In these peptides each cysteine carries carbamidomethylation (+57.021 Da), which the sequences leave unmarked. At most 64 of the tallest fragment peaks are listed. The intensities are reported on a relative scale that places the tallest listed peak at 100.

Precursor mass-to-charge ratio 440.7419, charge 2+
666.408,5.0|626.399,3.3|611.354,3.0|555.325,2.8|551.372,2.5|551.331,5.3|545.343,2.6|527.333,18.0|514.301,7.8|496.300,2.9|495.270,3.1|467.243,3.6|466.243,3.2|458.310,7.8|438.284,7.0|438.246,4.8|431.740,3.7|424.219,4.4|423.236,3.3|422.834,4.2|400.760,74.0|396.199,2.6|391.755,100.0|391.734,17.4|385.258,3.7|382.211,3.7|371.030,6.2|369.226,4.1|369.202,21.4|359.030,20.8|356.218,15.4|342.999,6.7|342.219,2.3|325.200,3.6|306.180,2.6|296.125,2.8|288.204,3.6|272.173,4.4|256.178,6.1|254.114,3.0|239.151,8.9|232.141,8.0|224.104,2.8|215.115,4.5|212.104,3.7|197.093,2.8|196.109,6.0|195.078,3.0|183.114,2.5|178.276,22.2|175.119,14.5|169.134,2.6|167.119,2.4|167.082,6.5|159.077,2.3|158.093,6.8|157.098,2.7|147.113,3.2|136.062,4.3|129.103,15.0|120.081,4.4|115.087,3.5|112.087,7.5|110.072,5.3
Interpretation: RVLS(ph)LGR (0.95)
Chemical formula: C34H66N13O12P
Theoretical neutral mass: 879.4692 Da
Mass error: +0.1 ppm
Explained intensity: 35%
Measured neutral mass: 879.469 Da
Peak identities:
y1	175.119
y2	232.141
b2	256.178
y1-NH3	158.093
y2-NH3	215.115
y5-H3PO4	527.333
y6-H3PO4	626.399
b2-NH3	239.151
b4-H3PO4	438.284
b5-H3PO4	551.372
parent-H3PO4++	391.755
parent-H2O++	431.740
imm R-NH3	112.087

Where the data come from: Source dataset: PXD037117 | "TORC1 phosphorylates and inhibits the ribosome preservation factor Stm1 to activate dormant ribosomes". The study's record names Saccharomyces cerevisiae and Homo sapiens. The study asks how TORC1 controls dormant ribosomes held by the preservation factor Stm1 under rapamycin or nitrogen starvation, and whether TORC1 phosphorylates Stm1 on re-feeding; the mammalian ortholog SERBP1 is also studied. The sample: extract: phosphopeptides (Fe(III)-IMAC enrichment). MS/MS acquired on Orbitrap Fusion Lumos.